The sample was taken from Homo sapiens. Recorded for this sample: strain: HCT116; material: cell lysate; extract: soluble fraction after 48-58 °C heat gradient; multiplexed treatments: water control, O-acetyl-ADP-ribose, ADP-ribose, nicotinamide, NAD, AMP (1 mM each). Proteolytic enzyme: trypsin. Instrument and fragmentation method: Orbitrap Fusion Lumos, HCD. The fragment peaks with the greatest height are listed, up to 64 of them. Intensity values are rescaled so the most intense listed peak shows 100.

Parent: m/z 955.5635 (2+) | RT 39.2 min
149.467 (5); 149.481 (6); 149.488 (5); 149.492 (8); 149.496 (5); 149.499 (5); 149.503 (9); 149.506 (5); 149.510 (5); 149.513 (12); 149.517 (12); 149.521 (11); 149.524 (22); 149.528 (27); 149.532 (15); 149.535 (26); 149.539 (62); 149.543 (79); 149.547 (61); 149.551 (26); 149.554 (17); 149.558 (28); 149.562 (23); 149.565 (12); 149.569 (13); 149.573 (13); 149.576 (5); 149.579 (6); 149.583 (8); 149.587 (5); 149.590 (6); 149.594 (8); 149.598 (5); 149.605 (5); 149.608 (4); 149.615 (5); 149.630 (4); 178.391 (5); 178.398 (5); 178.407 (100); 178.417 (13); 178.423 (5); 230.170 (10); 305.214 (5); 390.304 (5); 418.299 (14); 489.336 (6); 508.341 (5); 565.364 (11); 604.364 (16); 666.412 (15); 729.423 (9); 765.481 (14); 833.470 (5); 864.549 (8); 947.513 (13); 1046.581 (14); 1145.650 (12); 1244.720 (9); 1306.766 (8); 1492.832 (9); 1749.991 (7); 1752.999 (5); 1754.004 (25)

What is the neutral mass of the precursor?
1909.112 Da, obtained as 2 × (m/z − 1.00728).

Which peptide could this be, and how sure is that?
[TMTpro]-IADTGANVVVTGGK[TMTpro] - 0.99

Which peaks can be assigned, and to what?
305.214 = cleaved tag | 390.304 = a1 | 418.299 = b1 | 489.336 = b2 | 508.341 = y2 | 565.364 = y3 | 604.364 = b3 | 666.412 = y4 | 765.481 = y5 | 833.470 = b6 | 864.549 = y6 | 947.513 = b7 | 1046.581 = b8 | 1145.650 = b9 | 1244.720 = b10 | 1306.766 = y11 | 1492.832 = y13

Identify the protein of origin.
T-complex protein 1 subunit theta (CCT8, P50990), residues 283 to 296.

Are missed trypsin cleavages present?
No.